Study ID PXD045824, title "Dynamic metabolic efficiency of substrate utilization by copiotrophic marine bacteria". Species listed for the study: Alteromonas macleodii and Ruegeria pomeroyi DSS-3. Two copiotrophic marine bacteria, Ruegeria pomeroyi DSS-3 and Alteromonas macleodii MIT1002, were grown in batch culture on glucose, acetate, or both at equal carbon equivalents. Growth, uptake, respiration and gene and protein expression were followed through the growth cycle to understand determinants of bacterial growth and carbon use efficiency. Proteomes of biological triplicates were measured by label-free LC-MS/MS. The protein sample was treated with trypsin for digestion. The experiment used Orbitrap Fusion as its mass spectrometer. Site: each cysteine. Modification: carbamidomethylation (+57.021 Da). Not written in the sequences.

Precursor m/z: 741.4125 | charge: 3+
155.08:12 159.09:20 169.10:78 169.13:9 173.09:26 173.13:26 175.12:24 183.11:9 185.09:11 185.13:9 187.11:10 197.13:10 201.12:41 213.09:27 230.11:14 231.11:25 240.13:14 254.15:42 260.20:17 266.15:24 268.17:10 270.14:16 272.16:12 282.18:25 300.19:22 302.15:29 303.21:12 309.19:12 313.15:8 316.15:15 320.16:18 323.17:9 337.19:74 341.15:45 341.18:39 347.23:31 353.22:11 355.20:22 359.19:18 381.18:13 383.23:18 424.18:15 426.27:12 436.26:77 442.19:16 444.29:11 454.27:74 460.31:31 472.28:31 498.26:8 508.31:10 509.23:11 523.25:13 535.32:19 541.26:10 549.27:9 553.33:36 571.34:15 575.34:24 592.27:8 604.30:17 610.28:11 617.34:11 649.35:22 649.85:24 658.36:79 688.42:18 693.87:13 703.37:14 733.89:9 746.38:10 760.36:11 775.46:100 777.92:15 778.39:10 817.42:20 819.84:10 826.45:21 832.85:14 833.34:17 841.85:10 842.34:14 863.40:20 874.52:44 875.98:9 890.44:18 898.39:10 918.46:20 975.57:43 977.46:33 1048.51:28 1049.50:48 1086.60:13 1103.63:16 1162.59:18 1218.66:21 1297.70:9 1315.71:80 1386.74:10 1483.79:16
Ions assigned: y2 = 260.20 | y3 = 347.23 | y4 = 460.31 | y5 = 575.34 | y6 = 688.42 | y7 = 775.46 | y8 = 874.52 | y9 = 975.57 | y10 = 1103.63 | y11 = 1218.66 | y12 = 1315.71 | y12++ = 658.36 | y13 = 1386.74 | y13++ = 693.87 | y14 = 1483.79 | y15++ = 777.92 | y16++ = 826.45 | y17++ = 875.98 | b2 = 173.09 | b3 = 272.16 | b4 = 359.19 | b5 = 472.28 | b6 = 571.34 | y10-NH3 = 1086.60 | y12-H2O = 1297.70 | y12-H2O++ = 649.35 | y12-NH3++ = 649.85 | y14-NH3++ = 733.89 | b2-H2O = 155.08 | b3-H2O = 254.15 | b4-H2O = 341.18 | b5-H2O = 454.27 | b6-H2O = 553.33 | PA internal = 169.10 | VP-CO internal = 169.13 | TV-CO internal = 173.13 | TV-H2O internal = 183.11 | PD-CO internal = 185.09 | VS internal = 187.11 | VP internal = 197.13 | TV internal = 201.12 | PD internal = 213.09 | QT internal = 230.11 | APA internal = 240.13 | PAP internal = 266.15 | VPA internal = 268.17 | VSL-H2O internal = 282.18 | VSL internal = 300.19 | SLD internal = 316.15 | PAPA internal = 337.19 | PDQ internal = 341.15 | PAPD internal = 381.18 | PDQT internal = 442.19 | PAPDQ internal = 509.23 | PDQTV internal = 541.26 | PAPAPD internal = 549.27 | PAPDQT internal = 610.28
First choice: ATVSLVPAPAPDQTVSLDLSLK (prob. 0.99)
Modified residues: none; Calculated monoisotopic mass: 2221.2206 Da; Matched intensity: 66%; Cleavages seen: 19 of 21; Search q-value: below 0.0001; Source protein: Invasion associated family protein (SPO1933, Q5LS37); Neutral mass: 2221.216 Da